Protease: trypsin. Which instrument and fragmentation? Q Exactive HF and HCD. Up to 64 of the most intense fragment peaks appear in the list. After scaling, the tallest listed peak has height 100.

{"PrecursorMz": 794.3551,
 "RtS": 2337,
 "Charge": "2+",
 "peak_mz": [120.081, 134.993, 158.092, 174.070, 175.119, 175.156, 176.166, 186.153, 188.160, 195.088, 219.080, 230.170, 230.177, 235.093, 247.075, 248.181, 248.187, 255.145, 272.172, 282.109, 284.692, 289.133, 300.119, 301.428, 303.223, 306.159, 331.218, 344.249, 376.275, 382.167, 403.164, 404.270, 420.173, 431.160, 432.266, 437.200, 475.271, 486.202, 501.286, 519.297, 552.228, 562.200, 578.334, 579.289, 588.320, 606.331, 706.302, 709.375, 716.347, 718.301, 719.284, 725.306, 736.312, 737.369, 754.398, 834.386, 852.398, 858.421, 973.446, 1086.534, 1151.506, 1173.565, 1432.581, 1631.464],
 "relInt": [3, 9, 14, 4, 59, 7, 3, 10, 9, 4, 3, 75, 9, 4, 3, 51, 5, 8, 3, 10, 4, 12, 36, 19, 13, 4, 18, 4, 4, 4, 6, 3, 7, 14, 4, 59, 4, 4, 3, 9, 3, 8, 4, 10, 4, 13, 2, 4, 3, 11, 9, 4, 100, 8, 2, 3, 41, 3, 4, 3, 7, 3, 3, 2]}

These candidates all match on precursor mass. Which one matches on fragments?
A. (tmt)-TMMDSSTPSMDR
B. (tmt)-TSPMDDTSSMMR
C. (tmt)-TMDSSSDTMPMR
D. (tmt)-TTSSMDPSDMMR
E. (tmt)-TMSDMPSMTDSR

The answer is D. Matching the b and y ions to the spectrum gives 2 for A, 5 for B, 3 for C, 12 for D and 2 for E.

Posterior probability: 99%
Peaks accounted for: 736.312 y6+; 230.170 cleaved tag; 437.200 y3+; 175.119 y1+; 852.398 b6+; 300.119 int(DPS); 331.218 b1+; 431.160 int(SMDP); 158.092 y1-NH3+; 303.223 a1+; 606.331 b4+; 289.133 y2-NH3+; 718.301 y6-H2O+; 282.109 int(DPS-H2O); 719.284 y6-NH3+; 519.297 b3+; 737.369 b5+; 562.200 int(PSDMM); 1151.506 b9+; 420.173 y3-NH3+; 588.320 b4-H2O+; 306.159 y2+; 578.334 a4+; 432.266 b2+; 709.375 a5+; 247.075 int(MD); 834.386 b6-H2O+; 501.286 b3-H2O+; 552.228 y4+; 404.270 a2+; 219.080 int(SM)